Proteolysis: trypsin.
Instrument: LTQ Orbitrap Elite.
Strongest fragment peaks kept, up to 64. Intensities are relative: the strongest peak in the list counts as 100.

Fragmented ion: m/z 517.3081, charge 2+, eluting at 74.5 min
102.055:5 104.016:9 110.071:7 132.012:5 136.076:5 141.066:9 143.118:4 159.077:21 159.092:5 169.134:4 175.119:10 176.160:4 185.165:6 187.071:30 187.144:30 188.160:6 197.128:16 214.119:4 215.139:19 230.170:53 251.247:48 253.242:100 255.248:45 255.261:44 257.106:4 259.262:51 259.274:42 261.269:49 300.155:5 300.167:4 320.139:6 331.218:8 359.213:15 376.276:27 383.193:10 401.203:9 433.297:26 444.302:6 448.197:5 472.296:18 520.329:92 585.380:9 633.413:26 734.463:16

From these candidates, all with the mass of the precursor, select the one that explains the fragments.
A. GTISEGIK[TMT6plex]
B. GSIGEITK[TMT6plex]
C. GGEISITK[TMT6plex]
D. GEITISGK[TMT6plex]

D

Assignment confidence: high
Annotation:
| m/z | ion |
|---|---|
| 520.33 | y3 |
| 230.17 | tag ion |
| 187.07 | b2 |
| 376.28 | y1 |
| 433.30 | y2 |
| 633.41 | y4 |
| 159.08 | a2 |
| 734.46 | y5 |
| 383.19 | b4-H2O |
| 401.20 | b4 |
| 102.06 | imm(E) |
| 300.16 | b3 |